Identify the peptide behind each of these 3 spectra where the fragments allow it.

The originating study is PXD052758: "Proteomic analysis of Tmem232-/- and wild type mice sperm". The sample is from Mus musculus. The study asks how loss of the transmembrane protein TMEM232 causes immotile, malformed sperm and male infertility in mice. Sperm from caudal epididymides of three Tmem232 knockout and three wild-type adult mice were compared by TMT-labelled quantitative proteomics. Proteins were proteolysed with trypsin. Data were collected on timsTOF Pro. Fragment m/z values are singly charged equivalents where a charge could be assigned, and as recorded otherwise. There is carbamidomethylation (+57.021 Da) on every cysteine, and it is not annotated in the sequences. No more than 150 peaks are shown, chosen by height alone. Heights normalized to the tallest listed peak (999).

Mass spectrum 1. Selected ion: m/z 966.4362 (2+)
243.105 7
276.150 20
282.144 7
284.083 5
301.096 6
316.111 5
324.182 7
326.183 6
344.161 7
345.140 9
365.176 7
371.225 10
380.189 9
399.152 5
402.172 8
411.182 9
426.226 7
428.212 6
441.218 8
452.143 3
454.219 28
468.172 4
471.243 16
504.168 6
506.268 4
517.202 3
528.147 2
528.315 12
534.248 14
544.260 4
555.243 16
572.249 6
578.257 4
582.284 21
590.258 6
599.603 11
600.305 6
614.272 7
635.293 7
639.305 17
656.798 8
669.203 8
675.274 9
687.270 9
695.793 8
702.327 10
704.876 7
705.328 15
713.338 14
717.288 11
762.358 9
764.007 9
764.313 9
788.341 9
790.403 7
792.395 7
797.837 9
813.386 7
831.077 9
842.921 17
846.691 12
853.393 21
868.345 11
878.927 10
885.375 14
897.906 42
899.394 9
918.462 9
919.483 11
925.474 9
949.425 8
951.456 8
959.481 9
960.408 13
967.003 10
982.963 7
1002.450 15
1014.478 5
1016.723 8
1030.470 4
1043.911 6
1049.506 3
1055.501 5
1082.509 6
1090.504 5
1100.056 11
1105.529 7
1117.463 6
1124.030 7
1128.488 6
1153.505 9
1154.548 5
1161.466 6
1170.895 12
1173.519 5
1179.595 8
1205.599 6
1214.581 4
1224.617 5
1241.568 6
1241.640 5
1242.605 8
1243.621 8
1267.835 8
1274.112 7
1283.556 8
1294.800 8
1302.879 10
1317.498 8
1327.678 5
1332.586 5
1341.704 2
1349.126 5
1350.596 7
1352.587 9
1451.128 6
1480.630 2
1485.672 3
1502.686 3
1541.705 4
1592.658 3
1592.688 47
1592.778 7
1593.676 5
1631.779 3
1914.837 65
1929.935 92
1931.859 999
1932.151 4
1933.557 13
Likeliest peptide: (+26)-EAINQGMDEELERDEK, 35%; or other, 65%
Fragment ions:
  276.15 y2
  582.28 b5
  639.31 b6
  788.34 y13-NH3 2+
  853.39 y14 2+
  868.35 b8-NH3
  885.38 b8
  918.46 y7
  1030.47 y8-NH3
  1332.59 y11-H2O
  1350.60 y11
  1541.71 b13
  1592.69 y13
  1931.86 prec

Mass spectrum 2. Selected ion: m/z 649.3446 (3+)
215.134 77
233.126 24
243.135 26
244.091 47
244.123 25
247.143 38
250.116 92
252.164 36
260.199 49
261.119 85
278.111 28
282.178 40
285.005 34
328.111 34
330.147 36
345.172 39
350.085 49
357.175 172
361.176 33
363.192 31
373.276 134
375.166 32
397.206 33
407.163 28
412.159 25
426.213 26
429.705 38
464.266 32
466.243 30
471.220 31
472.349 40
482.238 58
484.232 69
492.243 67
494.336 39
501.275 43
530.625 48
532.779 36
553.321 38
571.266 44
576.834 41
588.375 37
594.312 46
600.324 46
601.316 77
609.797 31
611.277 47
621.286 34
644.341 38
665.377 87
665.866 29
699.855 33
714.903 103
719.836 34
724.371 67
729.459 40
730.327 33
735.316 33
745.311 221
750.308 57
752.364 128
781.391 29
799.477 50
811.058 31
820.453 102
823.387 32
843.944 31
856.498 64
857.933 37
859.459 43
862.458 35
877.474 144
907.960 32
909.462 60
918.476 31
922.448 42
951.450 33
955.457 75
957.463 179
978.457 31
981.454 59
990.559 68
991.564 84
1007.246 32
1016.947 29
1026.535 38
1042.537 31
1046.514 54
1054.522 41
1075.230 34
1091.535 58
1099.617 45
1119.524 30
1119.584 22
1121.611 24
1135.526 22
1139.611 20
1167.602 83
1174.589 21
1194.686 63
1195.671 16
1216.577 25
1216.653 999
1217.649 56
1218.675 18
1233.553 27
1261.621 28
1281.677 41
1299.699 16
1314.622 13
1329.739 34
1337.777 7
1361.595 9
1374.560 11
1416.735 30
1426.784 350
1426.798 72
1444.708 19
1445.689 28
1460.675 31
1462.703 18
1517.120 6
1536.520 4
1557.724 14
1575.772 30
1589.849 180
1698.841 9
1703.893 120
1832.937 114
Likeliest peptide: LENYPIPELGPNDVLLK with a sodium ion in place of a proton (+21.982 Da) (unlocalised), 90%
Fragment ions:
  243.14 b2
  260.20 y2
  357.18 b3
  373.28 y3
  375.17 internal NYP
  397.21 internal PELG
  472.35 y4
  530.63 y14 3+
  600.32 y11-NH3 2+
  665.38 y12 2+
  820.45 y7
  843.94 y15-NH3 2+
  859.46 y8-H2O
  877.47 y8
  907.96 y16-H2O 2+
  990.56 y9
  991.56 y9 isotope
  1216.65 y11
  1217.65 y11 isotope
  1329.74 y12
  1426.80 y13
  1589.85 y14
  1703.89 y15
  1832.94 y16

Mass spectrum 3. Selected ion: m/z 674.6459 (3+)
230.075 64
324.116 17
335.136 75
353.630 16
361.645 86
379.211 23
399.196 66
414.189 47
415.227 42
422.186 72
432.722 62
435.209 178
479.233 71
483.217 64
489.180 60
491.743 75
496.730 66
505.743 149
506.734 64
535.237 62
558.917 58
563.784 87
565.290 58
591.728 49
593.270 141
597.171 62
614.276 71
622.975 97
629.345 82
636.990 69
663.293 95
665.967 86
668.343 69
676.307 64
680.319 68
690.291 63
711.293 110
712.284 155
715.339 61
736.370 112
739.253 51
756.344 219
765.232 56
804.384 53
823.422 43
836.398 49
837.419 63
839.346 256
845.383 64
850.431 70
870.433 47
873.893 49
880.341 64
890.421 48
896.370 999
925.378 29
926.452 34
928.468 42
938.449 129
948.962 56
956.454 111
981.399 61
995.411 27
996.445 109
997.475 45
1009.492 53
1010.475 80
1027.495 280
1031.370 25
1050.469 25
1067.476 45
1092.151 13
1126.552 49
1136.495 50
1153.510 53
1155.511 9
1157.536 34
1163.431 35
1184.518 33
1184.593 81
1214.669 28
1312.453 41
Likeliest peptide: YLHNNNISAVGQNDFCR, 90%
Fragment ions:
  230.08 internal ND
  399.20 internal VGQN
  435.21 b7 2+
  479.23 internal LHNN
  505.74 b9-NH3 2+
  563.78 b10 2+
  711.29 y5
  756.34 b6
  839.35 y6
  896.37 y7
  928.47 a8
  938.45 b8-H2O
  956.45 b8
  1009.49 b9-H2O
  1010.48 b9-NH3
  1027.50 b9
  1126.55 b10
  1136.50 y10-NH3
  1153.51 y10